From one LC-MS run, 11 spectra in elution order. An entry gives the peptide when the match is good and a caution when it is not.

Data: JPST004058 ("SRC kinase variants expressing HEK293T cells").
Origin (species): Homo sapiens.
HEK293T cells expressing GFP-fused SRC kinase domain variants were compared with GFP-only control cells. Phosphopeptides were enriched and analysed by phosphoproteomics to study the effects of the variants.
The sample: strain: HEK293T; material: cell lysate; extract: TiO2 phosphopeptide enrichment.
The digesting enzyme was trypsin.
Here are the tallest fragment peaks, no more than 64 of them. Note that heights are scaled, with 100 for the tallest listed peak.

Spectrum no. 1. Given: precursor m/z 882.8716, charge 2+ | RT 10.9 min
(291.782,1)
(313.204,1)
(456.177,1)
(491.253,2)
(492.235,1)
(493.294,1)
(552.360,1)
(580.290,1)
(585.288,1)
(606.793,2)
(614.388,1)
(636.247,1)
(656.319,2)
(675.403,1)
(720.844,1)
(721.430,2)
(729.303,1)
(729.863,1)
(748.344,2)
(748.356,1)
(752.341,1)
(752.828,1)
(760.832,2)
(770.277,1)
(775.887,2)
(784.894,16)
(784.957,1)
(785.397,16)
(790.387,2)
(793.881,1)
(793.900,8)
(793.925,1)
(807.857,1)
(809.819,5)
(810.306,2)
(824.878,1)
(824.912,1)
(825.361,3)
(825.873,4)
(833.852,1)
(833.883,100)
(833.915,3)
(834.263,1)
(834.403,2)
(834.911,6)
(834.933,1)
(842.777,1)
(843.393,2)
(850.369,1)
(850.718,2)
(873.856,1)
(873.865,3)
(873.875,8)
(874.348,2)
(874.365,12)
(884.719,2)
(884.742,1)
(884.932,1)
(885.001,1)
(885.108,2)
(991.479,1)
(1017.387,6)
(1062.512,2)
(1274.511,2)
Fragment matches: y4 491.253 | y6 +QE 748.344 | b2 +RR 313.204 | b7 1017.387 | b9 +QE 1274.511 | b12++ +SQE 809.819 | b6-H3PO4 790.387 | b12-H3PO4++ 760.832 | precursor-H3PO4++ 833.883 | precursor-H2O++ 873.865 | precursor-NH3++ 874.348
First choice: RRS[Phospho]QS[Phospho]IEQESQEK - 85%
Intensity explained: 47%

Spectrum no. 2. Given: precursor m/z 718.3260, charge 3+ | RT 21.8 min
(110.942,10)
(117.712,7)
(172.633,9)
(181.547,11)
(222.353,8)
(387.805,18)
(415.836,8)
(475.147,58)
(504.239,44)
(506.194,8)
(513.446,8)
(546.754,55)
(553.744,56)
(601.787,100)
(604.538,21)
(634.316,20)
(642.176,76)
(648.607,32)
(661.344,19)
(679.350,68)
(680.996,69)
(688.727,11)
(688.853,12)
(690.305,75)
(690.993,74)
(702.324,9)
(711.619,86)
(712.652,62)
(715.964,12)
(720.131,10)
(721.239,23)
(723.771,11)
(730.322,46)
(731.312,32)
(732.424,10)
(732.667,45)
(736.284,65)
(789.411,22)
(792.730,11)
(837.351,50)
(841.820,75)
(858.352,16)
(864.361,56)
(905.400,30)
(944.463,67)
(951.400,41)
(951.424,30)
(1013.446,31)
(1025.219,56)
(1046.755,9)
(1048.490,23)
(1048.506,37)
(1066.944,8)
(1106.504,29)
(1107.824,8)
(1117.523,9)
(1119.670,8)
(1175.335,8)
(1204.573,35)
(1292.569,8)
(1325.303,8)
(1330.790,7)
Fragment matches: y6 690.305 | y8 +SS 864.361 | y10 +LA 1048.490 | y12++ +PG 601.787 | y17++ 905.400 | b9 951.400 | precursor-NH3+++ 712.652
First choice: KGTGLGY[Phospho]GHPGLASSEEAEGR - 90%
Intensity explained: 20%

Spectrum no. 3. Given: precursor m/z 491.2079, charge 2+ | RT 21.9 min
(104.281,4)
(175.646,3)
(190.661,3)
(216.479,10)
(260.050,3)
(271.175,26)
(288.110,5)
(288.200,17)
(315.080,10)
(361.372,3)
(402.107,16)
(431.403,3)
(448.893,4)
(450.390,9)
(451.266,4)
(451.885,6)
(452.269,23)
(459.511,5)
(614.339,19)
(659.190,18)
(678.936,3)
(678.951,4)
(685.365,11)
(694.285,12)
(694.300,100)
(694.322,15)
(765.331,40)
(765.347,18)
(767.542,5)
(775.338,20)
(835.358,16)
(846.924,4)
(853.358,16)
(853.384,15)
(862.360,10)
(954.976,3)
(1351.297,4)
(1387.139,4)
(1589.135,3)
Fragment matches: y2 +LR 288.200 | y3 +Y 451.266 | y4 +Y[Phospho] 694.300 | y5 +A 765.331 | y2-NH3 271.175 | int. SAY[Phospho] 402.107
First choice: ESAY[Phospho]YLR - 70% or ES[Phospho]AYYLR - 30%

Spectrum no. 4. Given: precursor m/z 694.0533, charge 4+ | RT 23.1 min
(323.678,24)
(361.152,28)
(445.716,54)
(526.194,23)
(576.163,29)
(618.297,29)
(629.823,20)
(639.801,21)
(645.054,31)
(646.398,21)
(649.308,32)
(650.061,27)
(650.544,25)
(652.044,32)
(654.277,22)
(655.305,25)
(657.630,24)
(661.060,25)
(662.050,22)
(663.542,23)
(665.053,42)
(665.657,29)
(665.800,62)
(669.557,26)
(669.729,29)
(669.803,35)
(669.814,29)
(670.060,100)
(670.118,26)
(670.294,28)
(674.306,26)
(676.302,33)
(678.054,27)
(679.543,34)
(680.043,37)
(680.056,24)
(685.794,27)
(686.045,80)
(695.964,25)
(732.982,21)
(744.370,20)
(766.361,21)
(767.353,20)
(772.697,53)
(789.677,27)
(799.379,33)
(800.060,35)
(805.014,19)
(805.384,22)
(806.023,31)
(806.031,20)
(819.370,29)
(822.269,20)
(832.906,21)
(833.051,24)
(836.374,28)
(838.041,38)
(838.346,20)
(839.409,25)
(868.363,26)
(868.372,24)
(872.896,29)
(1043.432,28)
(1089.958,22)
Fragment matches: y5++ 323.678 | y7++ +DE 445.716 | y17++ 1043.432 | y17+++ 695.964 | y20+++ +DLV 805.014 | y21+++ +V 838.041 | b3 +NM[Oxidation]V 361.152 | precursor-H3PO4++++ 669.557 | precursor-CH4SO++++ 678.054 | precursor-H3PO4++++ M+1 669.803 | precursor-H3PO4++++ M+1 669.814 | precursor-H3PO4++++ M+2 670.060
First choice: NM[Oxidation]VDLVNTHHLHS[Phospho]SSDDEDDRLK - 25% or NM[Oxidation]VDLVNTHHLHSS[Phospho]SDDEDDRLK - 15% or NM[Oxidation]VDLVNTHHLHSSS[Phospho]DDEDDRLK - 10% or NM[Oxidation]VDLVNT[Phospho]HHLHSSSDDEDDRLK - 5%

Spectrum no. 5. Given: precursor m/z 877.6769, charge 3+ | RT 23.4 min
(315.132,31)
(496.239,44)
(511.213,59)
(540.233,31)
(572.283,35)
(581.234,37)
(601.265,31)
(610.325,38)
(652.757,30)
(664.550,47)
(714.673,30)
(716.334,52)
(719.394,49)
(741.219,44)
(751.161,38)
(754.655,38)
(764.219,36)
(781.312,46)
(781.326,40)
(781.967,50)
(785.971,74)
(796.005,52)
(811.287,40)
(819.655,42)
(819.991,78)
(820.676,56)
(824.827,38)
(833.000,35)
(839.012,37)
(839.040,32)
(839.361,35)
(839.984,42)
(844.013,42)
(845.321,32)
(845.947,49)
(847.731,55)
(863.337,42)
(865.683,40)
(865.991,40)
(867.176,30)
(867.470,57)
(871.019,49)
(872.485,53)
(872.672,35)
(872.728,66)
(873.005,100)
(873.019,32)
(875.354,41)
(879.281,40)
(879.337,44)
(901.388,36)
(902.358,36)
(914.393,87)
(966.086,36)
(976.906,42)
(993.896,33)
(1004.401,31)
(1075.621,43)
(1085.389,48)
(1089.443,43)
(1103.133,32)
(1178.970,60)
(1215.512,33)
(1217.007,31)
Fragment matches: nothing assigned
First choice: no peptide assigned

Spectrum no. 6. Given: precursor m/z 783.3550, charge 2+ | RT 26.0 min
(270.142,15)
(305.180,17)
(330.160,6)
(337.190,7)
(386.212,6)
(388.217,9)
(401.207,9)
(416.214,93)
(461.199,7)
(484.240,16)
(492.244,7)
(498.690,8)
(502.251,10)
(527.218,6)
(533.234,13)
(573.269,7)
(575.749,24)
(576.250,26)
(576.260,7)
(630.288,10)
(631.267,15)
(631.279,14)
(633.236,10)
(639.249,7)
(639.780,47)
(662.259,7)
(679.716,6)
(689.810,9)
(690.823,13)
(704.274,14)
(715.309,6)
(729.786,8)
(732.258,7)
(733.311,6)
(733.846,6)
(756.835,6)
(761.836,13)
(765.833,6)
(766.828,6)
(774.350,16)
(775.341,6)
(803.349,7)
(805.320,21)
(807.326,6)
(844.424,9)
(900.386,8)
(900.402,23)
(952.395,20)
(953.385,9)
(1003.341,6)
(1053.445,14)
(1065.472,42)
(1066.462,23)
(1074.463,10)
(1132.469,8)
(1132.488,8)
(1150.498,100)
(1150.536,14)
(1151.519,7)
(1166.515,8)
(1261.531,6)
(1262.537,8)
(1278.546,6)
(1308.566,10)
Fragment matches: y4 633.236 | y5 +A 704.274 | y6 +T 805.320 | y7 +F 952.395 | y8 +T 1053.445 | y8++ 527.218 | y9 +P 1150.498 | y9++ 575.749 | y10 +Q 1278.546 | y10++ 639.780 | b4 416.214 | y9-H2O 1132.488 | y10-NH3 1261.531 | y10-NH3++ 631.267 | b3-H2O 270.142 | b8-H2O 844.424 | a4 388.217 | precursor-H2O++ 774.350 | y9++ M+1 576.250 | y10-NH3 M+1 1262.537
First choice: TSVQPTFTASQY[Phospho]R - 99%
Intensity explained: 52%

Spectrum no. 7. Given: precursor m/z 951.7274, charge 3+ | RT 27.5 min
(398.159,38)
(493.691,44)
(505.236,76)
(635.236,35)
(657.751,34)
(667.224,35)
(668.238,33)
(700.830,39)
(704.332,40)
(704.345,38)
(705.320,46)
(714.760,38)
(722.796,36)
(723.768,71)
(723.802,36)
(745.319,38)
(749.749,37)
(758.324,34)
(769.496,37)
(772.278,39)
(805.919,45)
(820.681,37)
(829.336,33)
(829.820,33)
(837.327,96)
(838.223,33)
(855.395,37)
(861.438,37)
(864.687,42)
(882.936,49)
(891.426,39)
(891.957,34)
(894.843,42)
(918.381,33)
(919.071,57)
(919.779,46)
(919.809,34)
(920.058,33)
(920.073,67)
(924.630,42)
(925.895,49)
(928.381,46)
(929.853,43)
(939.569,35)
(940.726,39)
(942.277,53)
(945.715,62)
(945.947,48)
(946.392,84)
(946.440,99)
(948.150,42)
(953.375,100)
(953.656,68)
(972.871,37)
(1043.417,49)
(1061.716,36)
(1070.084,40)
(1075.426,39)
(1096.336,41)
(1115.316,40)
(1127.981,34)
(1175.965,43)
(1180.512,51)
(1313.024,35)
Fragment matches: y5 505.236 | y9 891.426 | y12 +DSS 1180.512 | y14++ +NI 704.332 | y19++ 945.947 | b11++ 667.224 | b12++ +I 723.768 | b14++ +NI 837.327 | b15++ +D 894.843 | b12-H2O++ 714.760 | b13-NH3++ 772.278 | b16-NH3++ 929.853 | b17-H2O++ 972.871 | precursor-H3PO4+++ 919.071 | precursor-H2O+++ 945.715
First choice: QTS[Phospho]NRS[Phospho]EPSGEINIDSSGETVGSGER - 25% or QTSNRS[Phospho]EPS[Phospho]GEINIDSSGETVGSGER - 15% or QTS[Phospho]NRSEPS[Phospho]GEINIDSSGETVGSGER - 15% or QT[Phospho]S[Phospho]NRSEPSGEINIDSSGETVGSGER - 10%

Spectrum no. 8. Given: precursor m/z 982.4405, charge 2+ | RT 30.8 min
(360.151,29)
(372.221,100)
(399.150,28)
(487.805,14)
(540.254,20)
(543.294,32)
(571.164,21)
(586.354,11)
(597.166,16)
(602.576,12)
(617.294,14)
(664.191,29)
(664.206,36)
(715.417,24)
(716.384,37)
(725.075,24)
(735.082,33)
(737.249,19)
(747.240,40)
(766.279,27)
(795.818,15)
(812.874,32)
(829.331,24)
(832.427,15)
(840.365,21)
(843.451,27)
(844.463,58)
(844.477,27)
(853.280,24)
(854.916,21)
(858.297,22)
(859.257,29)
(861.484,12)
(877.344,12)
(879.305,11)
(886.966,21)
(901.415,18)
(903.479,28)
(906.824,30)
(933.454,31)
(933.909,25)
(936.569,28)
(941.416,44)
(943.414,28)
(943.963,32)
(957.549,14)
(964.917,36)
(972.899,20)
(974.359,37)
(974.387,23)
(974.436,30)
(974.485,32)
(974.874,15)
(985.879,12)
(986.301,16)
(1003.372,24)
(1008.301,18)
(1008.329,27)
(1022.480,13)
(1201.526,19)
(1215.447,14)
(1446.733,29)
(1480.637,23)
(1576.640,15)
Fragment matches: y3 +PQK 372.221 | y5 +TL 586.354 | y7 +QE 843.451 | y9++ +EL 543.294 | b4 664.206 | b6 +TN 879.305 | b7 +E 1008.329 | b5-H2O 747.240 | precursor-H3PO4++ 933.454
First choice: YQEY[Phospho]TNELQETLPQK - 90%
Intensity explained: 19%

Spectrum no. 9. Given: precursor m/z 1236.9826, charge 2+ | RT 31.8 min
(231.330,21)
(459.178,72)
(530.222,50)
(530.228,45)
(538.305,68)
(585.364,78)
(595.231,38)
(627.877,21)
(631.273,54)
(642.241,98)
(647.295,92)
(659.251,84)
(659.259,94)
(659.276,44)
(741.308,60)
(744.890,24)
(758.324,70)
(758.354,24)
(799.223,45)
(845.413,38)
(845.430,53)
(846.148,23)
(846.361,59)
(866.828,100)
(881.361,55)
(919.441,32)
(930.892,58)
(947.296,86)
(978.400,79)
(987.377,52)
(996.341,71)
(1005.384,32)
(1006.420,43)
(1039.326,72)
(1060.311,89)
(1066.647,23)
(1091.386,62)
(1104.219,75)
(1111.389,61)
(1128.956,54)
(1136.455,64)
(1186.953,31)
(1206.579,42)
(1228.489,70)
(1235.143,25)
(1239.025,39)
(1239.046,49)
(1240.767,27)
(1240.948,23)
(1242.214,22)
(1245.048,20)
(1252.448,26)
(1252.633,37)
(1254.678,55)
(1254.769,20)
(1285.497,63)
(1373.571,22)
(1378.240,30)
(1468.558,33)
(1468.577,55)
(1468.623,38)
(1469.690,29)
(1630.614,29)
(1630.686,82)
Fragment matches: y8 996.341 | y9 +D 1111.389 | y12 +PFI 1468.577 | y19++ 1136.455 | b4 459.178 | b5 +A 530.222 | b6 +E 659.259 | b7 +V 758.324 | b9 +SC[Carbamidomethyl] 1005.384 | b6-NH3 642.241 | b7-NH3 741.308 | b9-H2O 987.377 | precursor-NH3++ 1228.489
First choice: NSQEAEVSC[Carbamidomethyl]PFIDNTYS[Phospho]C[Carbamidomethyl]SGK - 35% or NSQEAEVSC[Carbamidomethyl]PFIDNTYSC[Carbamidomethyl]S[Phospho]GK - 30% or NSQEAEVSC[Carbamidomethyl]PFIDNTY[Phospho]SC[Carbamidomethyl]SGK - 25%

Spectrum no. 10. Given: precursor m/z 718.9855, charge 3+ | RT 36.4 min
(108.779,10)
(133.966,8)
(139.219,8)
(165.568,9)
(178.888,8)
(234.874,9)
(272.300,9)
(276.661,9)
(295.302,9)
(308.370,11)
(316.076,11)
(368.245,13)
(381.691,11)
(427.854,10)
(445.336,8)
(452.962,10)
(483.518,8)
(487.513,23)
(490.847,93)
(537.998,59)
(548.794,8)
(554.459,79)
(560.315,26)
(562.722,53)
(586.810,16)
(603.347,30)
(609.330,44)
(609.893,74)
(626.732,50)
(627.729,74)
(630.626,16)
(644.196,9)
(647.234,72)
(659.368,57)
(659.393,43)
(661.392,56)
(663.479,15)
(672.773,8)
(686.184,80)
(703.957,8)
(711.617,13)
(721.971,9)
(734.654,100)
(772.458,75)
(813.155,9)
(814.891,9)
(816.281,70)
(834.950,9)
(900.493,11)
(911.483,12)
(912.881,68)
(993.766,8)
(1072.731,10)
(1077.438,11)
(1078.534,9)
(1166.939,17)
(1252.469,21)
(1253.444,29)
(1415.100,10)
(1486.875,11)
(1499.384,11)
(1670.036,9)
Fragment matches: y7 659.368 | y8 +L 772.458 | b10 1252.469 | b10++ 626.732
First choice: RTGYESGEY[Phospho]EMLGEGLGVK - 30% or RTGY[Phospho]ESGEYEMLGEGLGVK - 25%

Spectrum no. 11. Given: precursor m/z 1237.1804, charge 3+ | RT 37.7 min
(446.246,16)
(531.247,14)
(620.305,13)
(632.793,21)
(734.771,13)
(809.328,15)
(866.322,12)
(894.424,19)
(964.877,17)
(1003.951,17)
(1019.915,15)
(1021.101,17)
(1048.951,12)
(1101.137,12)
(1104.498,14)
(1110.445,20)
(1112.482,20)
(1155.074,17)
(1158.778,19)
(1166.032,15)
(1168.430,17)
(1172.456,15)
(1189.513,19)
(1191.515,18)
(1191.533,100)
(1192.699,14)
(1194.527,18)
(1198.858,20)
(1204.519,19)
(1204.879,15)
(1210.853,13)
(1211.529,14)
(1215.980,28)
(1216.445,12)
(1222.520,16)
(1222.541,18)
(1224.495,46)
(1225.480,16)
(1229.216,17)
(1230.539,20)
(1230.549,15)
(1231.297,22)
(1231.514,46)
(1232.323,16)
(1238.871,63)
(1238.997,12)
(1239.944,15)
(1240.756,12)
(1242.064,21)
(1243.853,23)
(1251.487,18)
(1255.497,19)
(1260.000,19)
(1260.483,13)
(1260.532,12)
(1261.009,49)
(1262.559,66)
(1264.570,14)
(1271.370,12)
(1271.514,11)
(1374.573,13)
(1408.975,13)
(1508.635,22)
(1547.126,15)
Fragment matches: y10 1191.533 | y11 +A 1262.559 | y26++ 1547.126 | b19++ 1110.445 | b21++ +DI 1224.495 | b22++ +A 1260.000 | b11-H2O 1251.487 | b21-NH3++ 1215.980 | precursor-H3PO4+++ 1204.519 | precursor-NH3+++ 1231.514
First choice: ESIAESKS[Phospho]PEMSMQEDC[Carbamidomethyl]ISDIAPMQTDEQTNK - 30% or ESIAES[Phospho]KSPEMSMQEDC[Carbamidomethyl]ISDIAPMQTDEQTNK - 10% or ES[Phospho]IAESKSPEMSMQEDC[Carbamidomethyl]ISDIAPMQTDEQTNK - 10% or ESIAESKSPEMSMQEDC[Carbamidomethyl]IS[Phospho]DIAPMQTDEQTNK - 5%